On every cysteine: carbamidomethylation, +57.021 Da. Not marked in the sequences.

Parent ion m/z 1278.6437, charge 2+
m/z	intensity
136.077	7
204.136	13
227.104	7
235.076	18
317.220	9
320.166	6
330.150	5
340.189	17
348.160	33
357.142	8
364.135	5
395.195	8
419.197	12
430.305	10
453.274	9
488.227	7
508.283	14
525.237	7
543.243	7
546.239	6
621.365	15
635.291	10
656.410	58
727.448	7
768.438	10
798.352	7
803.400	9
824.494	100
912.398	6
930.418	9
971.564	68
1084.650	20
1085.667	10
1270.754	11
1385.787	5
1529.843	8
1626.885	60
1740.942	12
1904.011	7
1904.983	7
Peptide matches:
* M[Oxidation]SIASFYNPGSDSVIFPAPELIGK (confident, 99%)
Mass error: +4.3 ppm | Bond coverage: 17 of 23 | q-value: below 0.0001 | From protein: 1-aminocyclopropane-1-carboxylate oxidase 4 (ACO4, Q06588) | Precursor neutral mass: 2555.273 Da
Marked peaks:
y(2)	204.136
y(3)	317.220
y(4)	430.305
y(6)	656.410
y(7)	727.448
y(8)	824.494
y(9)	971.564
y(10)	1084.650
y(12)	1270.754
y(13)	1385.787
y(15)	1529.843
y(16)	1626.885
y(17)	1740.942
y(18)	1904.011
b(2)	235.076
b(3)	348.160
b(4)	419.197
b(8)	930.418
b(3)-H2O	330.150
b(5)-H2O	488.227
b(6)-H2O	635.291
b(7)-H2O	798.352
b(8)-H2O	912.398
a(3)	320.166
int(PE)	227.104
int(PEL)	340.189
int(PGSD)	357.142
int(PAPE)	395.195
int(PELI)	453.274
int(PAPEL)	508.283
int(PGSDSV)	543.243
int(PAPELI)	621.365
imm Y	136.077

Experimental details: Taxonomy: Arabidopsis thaliana. Experimental condition: strain: Col-0; genotype: wild type; material: seedlings (cotyledons); treatment: lincomycin; time: 6 days after sowing; extract: soluble protein fraction. Digestion was done with trypsin. Acquisition instrument: Q Exactive.